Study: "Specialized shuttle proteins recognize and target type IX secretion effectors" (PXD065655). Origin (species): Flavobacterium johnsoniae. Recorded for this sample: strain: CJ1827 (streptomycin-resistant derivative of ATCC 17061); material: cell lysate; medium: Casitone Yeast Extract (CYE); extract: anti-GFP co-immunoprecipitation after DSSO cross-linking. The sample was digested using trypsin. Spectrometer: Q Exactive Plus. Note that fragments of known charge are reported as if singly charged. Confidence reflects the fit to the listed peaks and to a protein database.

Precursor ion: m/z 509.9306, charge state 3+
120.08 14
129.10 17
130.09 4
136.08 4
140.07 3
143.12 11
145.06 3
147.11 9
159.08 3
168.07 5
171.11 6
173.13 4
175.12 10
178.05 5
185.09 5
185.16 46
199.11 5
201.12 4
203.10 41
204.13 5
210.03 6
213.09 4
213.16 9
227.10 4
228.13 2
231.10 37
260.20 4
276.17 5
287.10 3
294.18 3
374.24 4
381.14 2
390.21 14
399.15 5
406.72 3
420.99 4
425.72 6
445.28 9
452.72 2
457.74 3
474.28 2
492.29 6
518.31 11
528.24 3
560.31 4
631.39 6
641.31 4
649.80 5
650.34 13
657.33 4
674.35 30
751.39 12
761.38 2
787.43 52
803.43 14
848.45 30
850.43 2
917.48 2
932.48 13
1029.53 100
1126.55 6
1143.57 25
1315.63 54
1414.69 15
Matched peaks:
175.12	y1 +R
276.17	y2 +T
390.21	y3 +N
518.31	y4 +K
631.39	y5 +I
803.43	y6 +D[+57.0215]
932.48	y7 +E
1029.53	y8 +P
1143.57	y9 +N
1315.63	y11 +GD
1414.69	y12 +V
213.16	b2 +IV
457.74	y7-H2O 2+
1126.55	y9-NH3
649.80	y11-NH3 2+
185.16	a2
199.11	int. PE-CO
227.10	int. PE
287.10	int. GDN
381.14	int. PED[+57.0215]-H2O
399.15	int. PED[+57.0215]
Proposed peptide: IVGDNPED[+57.0215]IKNTR
Chance of being right: 0.90
Alternatives: n/a
PTMs: carbamidomethylation on D8
Calculated mass: 1526.7689 Da
Bonds covered: 11 of 12
Protein match: Subtilase family protein (SAMN05444388_101751, A0A1M5H8U8)
Position in protein: 262-274
Measured neutral mass: 1526.770 Da
Residues the ladder does not order: G3-D4